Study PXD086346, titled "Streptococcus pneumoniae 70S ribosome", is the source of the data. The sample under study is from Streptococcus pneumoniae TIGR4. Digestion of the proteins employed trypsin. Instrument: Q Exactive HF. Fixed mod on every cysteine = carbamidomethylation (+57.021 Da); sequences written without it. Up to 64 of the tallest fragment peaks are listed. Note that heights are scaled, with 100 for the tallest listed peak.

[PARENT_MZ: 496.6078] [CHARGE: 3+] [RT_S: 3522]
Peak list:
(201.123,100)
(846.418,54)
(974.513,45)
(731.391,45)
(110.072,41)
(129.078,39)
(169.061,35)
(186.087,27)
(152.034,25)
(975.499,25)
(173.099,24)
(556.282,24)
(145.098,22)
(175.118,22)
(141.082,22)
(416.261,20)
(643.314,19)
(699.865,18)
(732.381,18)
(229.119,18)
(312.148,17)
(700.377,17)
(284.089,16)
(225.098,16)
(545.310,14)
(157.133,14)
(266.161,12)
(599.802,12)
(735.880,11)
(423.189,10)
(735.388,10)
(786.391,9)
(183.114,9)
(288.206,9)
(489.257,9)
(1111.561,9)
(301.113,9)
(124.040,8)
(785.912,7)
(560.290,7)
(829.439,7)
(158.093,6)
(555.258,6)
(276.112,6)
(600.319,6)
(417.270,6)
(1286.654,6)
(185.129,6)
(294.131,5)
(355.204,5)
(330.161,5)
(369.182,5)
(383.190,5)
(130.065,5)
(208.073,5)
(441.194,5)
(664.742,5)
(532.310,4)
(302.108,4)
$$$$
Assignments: 158.09 = y1-NH3; 175.12 = y1; 288.21 = y2; 416.26 = y3; 489.26 = b4; 560.29 = b5; 829.44 = y7
Matches: {"RGQFAVEGINQLR": "90%"}
Mods: none | Chemical formula: C64H106N22O19 | Monoisotopic mass: 1486.8005 Da | Mass error: +0.7 ppm | Cleavages seen: 6 of 12 | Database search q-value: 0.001 | Protein: Cell division protein FtsZ (ftsZ, A0A0H2UR32)